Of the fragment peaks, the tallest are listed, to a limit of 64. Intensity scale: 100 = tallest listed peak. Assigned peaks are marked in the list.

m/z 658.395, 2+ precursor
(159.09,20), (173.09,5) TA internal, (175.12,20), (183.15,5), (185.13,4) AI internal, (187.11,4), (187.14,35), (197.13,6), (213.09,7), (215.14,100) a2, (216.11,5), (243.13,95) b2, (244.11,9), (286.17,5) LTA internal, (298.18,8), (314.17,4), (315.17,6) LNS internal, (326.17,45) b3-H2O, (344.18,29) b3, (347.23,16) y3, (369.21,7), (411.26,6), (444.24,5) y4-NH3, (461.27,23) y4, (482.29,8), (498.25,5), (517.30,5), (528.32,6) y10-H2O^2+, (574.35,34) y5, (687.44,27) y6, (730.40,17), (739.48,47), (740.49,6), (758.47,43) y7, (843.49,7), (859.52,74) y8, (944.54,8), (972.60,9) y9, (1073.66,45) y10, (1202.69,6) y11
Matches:
  LETLTAILNSLK (0.99)
Intensity explained: 71% | Backbone bonds with an ion: 9 of 11 | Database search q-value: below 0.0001 | From protein: Methyl-accepting chemotaxis protein PctC (pctC, Q9HW93) | Location: 179-190 | Order not shown by the fragments: S10-K12

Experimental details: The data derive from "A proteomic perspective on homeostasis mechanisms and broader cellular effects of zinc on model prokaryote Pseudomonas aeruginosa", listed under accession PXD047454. The sample comes from Pseudomonas aeruginosa PAO1. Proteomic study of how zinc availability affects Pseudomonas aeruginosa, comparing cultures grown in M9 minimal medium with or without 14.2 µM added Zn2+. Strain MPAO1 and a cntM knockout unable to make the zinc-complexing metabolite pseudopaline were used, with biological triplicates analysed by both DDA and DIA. The sample: material: cells; medium: M9 minimal medium; time: 16 h (mid-log phase). Protease used: trypsin. Run on Q Exactive.